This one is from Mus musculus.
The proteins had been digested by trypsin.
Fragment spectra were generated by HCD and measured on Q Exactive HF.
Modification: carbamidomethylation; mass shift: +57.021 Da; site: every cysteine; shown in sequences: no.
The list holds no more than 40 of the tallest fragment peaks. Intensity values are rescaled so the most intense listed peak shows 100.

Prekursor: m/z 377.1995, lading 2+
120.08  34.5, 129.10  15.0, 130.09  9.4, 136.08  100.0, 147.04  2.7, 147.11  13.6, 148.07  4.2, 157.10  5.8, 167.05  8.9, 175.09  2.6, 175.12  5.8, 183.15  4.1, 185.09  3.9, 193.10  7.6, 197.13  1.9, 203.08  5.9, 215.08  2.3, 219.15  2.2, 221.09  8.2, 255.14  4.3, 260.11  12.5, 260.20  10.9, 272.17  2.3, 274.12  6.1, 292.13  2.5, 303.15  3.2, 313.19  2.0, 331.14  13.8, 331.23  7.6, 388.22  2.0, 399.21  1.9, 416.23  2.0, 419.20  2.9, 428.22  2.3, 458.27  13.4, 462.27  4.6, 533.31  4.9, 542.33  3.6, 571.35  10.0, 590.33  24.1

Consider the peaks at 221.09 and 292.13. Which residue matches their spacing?
The peaks are 71.04 apart, matching alanine (A) with residue mass 71.04.

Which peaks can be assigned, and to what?
147.11	y1
260.20	y2
331.23	y3
462.27	y4
533.31	y5
590.33	y6
221.09	b2
292.13	b3
129.10	y1-H2O
130.09	y1-NH3
193.10	a2
175.09	internal AM-CO
203.08	internal AM
260.11	internal GAM
274.12	internal AMA
331.14	internal GAMA
136.08	imm(Y)

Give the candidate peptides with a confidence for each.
{"YGAMALK": "99%"}

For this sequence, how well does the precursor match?
The theoretical m/z is 377.2018, which gives an error of -6.2 ppm.

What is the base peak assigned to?
m/z 136.08 = imm(Y); the immonium ion of tyrosine.

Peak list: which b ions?
b2 and b3.